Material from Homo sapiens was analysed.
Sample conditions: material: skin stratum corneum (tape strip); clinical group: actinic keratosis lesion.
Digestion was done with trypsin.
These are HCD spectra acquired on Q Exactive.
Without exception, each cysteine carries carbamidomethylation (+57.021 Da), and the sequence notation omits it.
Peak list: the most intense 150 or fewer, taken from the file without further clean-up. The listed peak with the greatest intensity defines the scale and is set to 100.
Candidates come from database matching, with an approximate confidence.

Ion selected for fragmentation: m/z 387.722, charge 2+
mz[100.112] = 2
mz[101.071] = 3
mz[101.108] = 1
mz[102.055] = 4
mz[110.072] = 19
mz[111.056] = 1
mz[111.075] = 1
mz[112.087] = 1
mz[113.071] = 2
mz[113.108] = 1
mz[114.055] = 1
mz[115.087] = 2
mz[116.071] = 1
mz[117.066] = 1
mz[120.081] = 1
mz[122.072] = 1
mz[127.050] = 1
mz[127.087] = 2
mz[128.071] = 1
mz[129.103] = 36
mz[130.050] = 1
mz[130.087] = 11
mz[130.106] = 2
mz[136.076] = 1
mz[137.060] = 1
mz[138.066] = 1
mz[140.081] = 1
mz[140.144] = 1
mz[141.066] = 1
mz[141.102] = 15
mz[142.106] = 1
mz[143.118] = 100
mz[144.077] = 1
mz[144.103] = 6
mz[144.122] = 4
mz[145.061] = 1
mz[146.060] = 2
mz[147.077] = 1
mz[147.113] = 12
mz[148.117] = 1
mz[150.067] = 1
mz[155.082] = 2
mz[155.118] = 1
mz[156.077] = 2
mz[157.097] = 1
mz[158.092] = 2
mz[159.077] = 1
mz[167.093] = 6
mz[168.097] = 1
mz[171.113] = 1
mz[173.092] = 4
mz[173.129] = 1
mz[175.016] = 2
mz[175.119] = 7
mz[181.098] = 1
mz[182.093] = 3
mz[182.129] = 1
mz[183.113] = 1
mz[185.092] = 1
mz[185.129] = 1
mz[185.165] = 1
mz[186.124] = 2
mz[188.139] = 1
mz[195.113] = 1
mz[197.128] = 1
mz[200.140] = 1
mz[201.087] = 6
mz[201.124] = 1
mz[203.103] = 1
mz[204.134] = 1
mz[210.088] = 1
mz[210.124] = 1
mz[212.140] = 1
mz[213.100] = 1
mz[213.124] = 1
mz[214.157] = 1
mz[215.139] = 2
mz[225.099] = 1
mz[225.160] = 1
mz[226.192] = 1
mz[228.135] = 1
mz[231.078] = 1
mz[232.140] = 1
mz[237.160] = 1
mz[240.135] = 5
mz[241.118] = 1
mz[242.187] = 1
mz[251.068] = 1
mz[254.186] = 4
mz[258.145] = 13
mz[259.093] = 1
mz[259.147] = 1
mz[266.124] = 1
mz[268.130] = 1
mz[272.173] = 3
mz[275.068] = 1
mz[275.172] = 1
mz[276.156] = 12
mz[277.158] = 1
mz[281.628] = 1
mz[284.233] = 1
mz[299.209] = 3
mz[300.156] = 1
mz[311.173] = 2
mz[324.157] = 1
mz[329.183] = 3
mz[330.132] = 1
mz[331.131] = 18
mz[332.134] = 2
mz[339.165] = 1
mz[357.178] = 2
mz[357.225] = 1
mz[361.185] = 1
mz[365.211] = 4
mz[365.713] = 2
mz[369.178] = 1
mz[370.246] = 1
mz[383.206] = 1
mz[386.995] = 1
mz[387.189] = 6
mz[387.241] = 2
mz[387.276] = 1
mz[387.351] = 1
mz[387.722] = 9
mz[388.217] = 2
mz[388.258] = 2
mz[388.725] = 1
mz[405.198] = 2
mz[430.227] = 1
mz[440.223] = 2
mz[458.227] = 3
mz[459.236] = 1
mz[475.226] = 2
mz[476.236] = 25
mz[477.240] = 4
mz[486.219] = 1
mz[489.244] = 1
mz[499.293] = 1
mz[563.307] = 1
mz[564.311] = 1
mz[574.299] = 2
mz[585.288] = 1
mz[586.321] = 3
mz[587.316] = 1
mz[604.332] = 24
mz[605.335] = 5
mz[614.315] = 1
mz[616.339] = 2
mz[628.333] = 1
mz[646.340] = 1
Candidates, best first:
1. LGKAEEK: 95%
Modified residues: none
Elemental formula: C33H59N9O12
Protein match: Serine protease inhibitor Kazal-type 5 (SPINK5, Q9NQ38)
Residues: 280-286
What each peak is: 147.113: y1, 276.156: y2, 405.198: y3, 476.236: y4, 604.332: y5, 171.113: b2, 299.209: b3, 370.246: b4, 499.293: b5, 628.333: b6, 129.103: y1-H2O, 130.087: y1-NH3, 258.145: y2-H2O, 387.189: y3-H2O, 458.227: y4-H2O, 586.321: y5-H2O, 143.118: a2, 387.722: parent++, 173.092: internal-AE-CO, 186.124: internal-GK, 200.140: internal-KA, 201.087: internal-AE, 259.093: internal-EE, 311.173: internal-KAE-H2O, 329.183: internal-KAE, 330.132: internal-AEE, 101.108: immonium K, 102.055: immonium E, 130.106: y1-H2O M+1, 144.122: a2 M+1, 148.117: y1 M+1, 259.147: y2-H2O M+1, 277.158: y2 M+1, 477.240: y4 M+1, 605.335: y5 M+1